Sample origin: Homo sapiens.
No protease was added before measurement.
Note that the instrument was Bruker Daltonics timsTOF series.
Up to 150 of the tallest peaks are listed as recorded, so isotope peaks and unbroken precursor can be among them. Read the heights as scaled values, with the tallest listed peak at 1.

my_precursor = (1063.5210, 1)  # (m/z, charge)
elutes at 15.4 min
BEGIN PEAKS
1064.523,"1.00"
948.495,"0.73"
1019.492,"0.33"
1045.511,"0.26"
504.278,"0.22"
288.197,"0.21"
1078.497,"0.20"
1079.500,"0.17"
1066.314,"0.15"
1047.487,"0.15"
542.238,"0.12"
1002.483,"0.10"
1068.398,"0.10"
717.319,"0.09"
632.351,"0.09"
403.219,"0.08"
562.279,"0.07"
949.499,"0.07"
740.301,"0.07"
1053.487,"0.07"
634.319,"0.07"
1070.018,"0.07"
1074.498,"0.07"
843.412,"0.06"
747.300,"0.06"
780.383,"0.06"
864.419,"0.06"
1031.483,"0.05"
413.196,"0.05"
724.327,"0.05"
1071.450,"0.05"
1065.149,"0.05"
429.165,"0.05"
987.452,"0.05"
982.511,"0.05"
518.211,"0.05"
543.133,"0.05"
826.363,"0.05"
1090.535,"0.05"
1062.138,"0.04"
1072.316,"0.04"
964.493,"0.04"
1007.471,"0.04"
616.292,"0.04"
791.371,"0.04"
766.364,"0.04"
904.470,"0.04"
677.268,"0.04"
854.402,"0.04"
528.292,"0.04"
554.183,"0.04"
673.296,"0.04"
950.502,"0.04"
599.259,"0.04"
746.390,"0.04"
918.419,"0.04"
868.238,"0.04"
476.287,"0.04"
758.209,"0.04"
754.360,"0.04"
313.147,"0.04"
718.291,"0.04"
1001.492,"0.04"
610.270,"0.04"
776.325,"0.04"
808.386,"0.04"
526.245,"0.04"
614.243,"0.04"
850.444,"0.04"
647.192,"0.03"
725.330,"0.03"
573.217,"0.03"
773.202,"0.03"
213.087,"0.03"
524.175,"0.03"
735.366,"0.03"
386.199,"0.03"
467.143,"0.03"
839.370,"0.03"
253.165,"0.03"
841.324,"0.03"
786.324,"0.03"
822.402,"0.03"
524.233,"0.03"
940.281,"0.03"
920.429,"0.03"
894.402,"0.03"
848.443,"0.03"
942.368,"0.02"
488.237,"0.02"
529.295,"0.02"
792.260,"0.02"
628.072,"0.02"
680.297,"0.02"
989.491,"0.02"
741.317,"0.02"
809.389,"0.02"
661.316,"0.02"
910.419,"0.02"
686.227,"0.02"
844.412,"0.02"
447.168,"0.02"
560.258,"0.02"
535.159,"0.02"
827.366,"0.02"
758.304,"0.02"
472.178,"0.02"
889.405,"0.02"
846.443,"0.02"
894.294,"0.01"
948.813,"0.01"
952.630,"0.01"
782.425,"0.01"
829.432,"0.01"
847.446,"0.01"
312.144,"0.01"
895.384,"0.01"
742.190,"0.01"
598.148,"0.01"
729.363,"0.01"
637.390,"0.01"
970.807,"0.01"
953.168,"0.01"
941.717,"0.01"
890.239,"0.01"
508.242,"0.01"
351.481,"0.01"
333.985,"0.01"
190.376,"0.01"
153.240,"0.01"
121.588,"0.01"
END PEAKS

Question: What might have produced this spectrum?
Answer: DTITETDLR
Est. probability: 0.98

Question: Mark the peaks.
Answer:
948.50  y8
1045.51  precursor-H2O
504.28  y4
288.20  y2
542.24  b5-H2O
717.32  y6-NH3
403.22  y3
949.50  y8 isotope
413.20  b4-H2O
616.29  y5-NH3
950.50  y8 2nd isotope
776.33  b7
661.32  b6
447.17  internal-TETD
560.26  b5
758.30  b7-H2O
889.41  b8
829.43  y7-H2O

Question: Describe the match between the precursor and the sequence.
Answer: The computed m/z is 1063.5266; the error is therefore -5.3 ppm.